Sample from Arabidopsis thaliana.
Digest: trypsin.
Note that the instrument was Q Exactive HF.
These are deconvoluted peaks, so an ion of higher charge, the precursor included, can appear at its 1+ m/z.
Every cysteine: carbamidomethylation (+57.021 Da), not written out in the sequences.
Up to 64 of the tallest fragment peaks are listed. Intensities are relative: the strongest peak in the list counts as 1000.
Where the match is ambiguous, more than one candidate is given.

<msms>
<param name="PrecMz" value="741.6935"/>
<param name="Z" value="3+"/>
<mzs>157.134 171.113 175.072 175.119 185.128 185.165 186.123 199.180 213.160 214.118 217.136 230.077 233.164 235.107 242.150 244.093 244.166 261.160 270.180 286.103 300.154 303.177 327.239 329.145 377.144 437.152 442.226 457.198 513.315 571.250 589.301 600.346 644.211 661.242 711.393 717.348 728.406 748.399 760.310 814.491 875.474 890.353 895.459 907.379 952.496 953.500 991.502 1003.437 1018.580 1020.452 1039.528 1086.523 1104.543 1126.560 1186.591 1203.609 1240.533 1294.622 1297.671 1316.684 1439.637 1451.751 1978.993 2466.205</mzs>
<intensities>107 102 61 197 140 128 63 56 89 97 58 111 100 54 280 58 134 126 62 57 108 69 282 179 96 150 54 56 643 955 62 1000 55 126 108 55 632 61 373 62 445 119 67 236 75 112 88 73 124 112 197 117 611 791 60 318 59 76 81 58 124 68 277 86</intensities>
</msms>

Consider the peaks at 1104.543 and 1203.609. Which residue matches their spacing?
A gap of 99.066 fits valine (V), residue mass 99.068.

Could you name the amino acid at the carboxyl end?
R, that is, arginine.

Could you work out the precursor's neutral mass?
That works out to 2222.059 Da: (m/z − 1.00728) × 3.

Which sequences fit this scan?
SSEDQNVFIVNDFQSPLQR
Confidence: high, 99%
Also possible: none found

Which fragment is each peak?
175.12 (y1 +R), 303.18 (y2 +Q), 513.32 (y4 +PL), 600.35 (y5 +S), 728.41 (y6 +Q), 875.47 (y7 +F), 1104.54 (y9 +ND), 1203.61 (y10 +V), 1316.68 (y11 +I), 175.07 (b2 +SS), 661.24 (b6), 760.31 (b7 +V), 907.38 (b8 +F), 1086.52 (y9-H2O), 1186.59 (y10-NH3), 286.10 (b3-H2O), 644.21 (b6-NH3), 890.35 (b8-NH3), 1003.44 (b9-NH3), 185.17 (internal-IV-CO), 186.12 (internal-NV-CO), 213.16 (internal-IV), 214.12 (internal-NV), 230.08 (internal-ND), 233.16 (internal-FI-CO), 242.15 (internal-LQ), 244.09 (internal-DQ), 261.16 (internal-FI), 329.15 (internal-VND), 377.14 (internal-NDF), 442.23 (internal-IVND)

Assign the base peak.
The peak at m/z 600.346 is y5: the last 5 residues (SPLQR), charge 1+.